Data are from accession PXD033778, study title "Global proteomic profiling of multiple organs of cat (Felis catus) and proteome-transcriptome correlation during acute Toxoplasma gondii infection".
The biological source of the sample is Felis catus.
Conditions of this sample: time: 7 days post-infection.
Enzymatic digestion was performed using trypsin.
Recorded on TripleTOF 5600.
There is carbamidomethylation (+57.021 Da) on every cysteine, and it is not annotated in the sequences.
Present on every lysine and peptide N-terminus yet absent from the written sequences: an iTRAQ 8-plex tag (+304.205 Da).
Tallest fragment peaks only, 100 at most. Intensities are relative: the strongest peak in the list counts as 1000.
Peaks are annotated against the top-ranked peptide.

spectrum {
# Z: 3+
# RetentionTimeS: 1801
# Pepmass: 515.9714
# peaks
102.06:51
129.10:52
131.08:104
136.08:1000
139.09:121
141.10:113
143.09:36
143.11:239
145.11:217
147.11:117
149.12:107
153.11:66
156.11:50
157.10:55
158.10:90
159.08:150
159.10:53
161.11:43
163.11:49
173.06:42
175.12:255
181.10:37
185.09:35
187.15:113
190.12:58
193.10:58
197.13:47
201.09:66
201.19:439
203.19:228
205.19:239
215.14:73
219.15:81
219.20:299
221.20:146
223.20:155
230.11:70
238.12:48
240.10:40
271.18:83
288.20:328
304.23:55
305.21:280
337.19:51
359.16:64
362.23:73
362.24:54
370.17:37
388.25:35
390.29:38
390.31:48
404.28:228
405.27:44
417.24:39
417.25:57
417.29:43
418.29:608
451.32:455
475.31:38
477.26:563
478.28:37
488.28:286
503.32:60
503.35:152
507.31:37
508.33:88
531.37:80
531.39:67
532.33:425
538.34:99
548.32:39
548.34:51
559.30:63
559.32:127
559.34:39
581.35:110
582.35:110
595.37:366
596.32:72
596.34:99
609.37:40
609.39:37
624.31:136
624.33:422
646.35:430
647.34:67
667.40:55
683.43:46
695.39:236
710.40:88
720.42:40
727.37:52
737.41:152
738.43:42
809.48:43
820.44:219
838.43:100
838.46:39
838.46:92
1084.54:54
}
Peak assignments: 451.32 = y1, 538.34 = y2, 595.37 = y3, 362.23 = b1, 477.26 = b2, 624.33 = b3, 737.41 = b4, 838.46 = b5, 820.44 = b5-18, 596.34 = a3, 305.21 = tag ion
Peptide matches:
1. GDFITIGSK, high, 99%
Formula: C56[13C]14H116N16[15N]2O20; Mass error: -6.5 ppm; Intensity explained: 21%; Protein match: Acylglycerol kinase, mitochondrial (AGK, A0ABI7YVQ5); Residues: 342-350; Protein's organism: Felis catus; Neutral mass: 1544.892 Da; Order taken from the database: none